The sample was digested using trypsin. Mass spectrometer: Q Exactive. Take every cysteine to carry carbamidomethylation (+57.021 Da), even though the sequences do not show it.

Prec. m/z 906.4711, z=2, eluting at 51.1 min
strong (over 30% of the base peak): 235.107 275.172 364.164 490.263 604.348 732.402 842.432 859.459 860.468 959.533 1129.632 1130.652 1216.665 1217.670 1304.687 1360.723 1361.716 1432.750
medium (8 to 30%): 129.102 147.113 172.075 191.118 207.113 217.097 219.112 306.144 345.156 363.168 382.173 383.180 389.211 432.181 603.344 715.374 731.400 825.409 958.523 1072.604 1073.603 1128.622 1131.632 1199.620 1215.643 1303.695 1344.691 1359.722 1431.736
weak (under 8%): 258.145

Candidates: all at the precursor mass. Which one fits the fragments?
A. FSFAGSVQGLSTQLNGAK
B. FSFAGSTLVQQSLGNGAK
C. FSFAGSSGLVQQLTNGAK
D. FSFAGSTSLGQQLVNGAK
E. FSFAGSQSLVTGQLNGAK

C = FSFAGSSGLVQQLTNGAK. Per candidate, the matched b and y ions number 7 for A, 6 for B, 12 for C, 6 for D and 6 for E.

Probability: 99%
Peaks accounted for:
ion	m/z
y1-H2O	129.102
y1	147.113
a2	207.113
b2-H2O	217.097
b2	235.107
y3-NH3	258.145
y3	275.172
internal-SFA	306.144
internal-SFAG	363.168
b3-H2O	364.164
b3	382.173
y4	389.211
y5	490.263
y6	603.344
y7	731.400
y8-NH3	842.432
y8	859.459
y9	958.523
y11	1128.622
b13-H2O	1304.687
y14	1359.722